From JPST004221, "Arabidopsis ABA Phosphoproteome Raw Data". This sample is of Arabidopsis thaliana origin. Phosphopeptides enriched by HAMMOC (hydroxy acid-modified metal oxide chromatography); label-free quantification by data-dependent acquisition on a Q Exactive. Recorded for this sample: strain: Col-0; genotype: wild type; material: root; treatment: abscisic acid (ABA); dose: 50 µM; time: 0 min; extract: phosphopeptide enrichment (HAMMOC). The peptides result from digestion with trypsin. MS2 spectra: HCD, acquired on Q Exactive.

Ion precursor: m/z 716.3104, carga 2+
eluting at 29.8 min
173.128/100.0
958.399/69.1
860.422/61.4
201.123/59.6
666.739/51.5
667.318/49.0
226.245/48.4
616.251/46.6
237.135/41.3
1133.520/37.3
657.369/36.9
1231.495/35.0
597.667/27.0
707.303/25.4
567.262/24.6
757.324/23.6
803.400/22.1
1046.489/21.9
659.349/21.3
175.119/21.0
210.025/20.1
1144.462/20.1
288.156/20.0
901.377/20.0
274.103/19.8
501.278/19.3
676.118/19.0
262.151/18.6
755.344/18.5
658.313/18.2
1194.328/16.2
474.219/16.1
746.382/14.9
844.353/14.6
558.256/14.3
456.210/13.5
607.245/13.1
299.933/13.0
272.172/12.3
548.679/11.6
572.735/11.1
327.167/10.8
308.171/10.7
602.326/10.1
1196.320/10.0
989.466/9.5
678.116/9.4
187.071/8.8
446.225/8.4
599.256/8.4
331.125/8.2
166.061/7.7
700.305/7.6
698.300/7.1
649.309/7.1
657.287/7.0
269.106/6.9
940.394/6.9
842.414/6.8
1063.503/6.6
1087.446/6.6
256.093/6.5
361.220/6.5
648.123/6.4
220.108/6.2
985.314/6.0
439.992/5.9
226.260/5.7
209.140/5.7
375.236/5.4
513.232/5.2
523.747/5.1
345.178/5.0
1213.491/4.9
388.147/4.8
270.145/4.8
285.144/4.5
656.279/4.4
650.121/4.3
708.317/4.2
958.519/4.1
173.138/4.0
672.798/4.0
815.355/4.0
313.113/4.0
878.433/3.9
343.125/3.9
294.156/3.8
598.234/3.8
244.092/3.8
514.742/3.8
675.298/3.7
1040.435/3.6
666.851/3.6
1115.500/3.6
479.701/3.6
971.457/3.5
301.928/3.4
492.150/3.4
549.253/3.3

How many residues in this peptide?
Length: 15 residues.

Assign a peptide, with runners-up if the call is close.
{"SLSGEGGSGTGS[+79.9663]LSR": 0.98}

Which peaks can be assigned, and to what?
- 173.128: a2
- 958.399: y10
- 860.422: y10-H3PO4
- 201.123: b2
- 667.318: parent-H3PO4^2
- 616.251: y13^2
- 1133.520: y13-H3PO4
- 1231.495: y13
- 707.303: parent-H2O^2
- 567.262: y13-H3PO4^2
- 757.324: y7
- 803.400: y9-H3PO4
- 1046.489: y12-H3PO4
- 659.349: y7-H3PO4
- 175.119: y1
- 1144.462: y12
- 288.156: b3
- 901.377: y9
- 274.103: internal SGE
- 501.278: y5-H3PO4
- 262.151: y2
- 474.219: b5
- 746.382: y8-H3PO4
- 844.353: y8
- 456.210: b5-H2O
- 607.245: y13-H2O^2
- 572.735: y12^2
- 327.167: b4-H2O
- 602.326: y6-H3PO4
- 989.466: y11-H3PO4
- 187.071: internal GE
- 446.225: a5
- 599.256: y5
- 331.125: internal SGEG
- 700.305: y6
- 657.287: b8-H2O
- 940.394: y10-H2O
- 1087.446: y11
- 256.093: internal SGE-H2O
- 375.236: y3
- 513.232: b6-H2O
- 523.747: y12-H3PO4^2
- 345.178: b4
- 1213.491: y13-H2O
- 270.145: b3-H2O
- 672.798: y14^2
- 815.355: b10-H2O
- 244.092: internal GEG
- 675.298: b8
- 479.701: y10^2

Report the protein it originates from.
Ethylene-insensitive protein 2 (EIN2, Q9S814), residues 648 to 662 (other genes whose proteins hold it: 3).

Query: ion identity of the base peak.
m/z 173.128 is a2: the first 2 residues (SL), charge 1+, minus CO.

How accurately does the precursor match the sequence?
Theoretical m/z 716.3092; mass error +1.7 ppm.